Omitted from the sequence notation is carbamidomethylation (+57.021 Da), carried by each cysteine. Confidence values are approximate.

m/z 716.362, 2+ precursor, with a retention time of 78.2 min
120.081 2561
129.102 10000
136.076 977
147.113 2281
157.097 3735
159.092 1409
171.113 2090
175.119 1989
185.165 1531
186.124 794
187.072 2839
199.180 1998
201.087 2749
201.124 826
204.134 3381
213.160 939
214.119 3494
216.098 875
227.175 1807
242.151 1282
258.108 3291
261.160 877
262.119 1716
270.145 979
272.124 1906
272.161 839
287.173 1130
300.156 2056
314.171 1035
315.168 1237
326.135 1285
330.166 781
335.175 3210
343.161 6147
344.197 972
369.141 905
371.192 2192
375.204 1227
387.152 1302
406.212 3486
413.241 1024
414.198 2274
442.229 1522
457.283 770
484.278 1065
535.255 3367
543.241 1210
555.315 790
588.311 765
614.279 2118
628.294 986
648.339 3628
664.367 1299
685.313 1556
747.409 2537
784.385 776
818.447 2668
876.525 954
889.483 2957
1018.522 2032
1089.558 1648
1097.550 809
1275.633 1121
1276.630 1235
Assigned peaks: 147.113: y1, 204.134: y2, 335.175: y3, 406.212: y4, 535.255: y5, 648.339: y6, 747.409: y7, 818.447: y8, 889.483: y9, 1018.522: y10, 1089.558: y11, 1275.633: y13, 157.097: b1, 214.119: b2, 343.161: b3, 414.198: b4, 543.241: b5, 614.279: b6, 685.313: b7, 784.385: b8, 1097.550: b11, 129.102: a1, 186.124: a2, 315.168: a3, 171.113: int AV, 185.165: int VI-CO, 187.072: int GE, 201.087: int EA, 213.160: int VI, 242.151: int AAV, 258.108: int GEA, 272.124: int AEA, 314.171: int IEA, 371.192: int EAAV, 387.152: int GEAE, 413.241: int AVIE, 1276.630: y13+i
Assignment: [Carbamyl]-IGEAEAAVIEAMGK [secure, 99%]
Modifications: carbamylation on the N-terminus
Elemental formula: C60H102N16O22S
Calculated mass: 1430.7075 Da
Explained intensity: 73%
Species: Homo sapiens
Precursor neutral mass: 1430.709 Da

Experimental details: The sample analysed here came from Homo sapiens. Experimental condition: clinical group: histologically normal; time: adult; material: CD4+ T cells; extract: basic reversed-phase peptide fractionation; method: basic reversed-phase fractionation, LTQ Orbitrap Elite; fraction: 04. The proteins underwent trypsin digestion. Fragment ions were generated by HCD.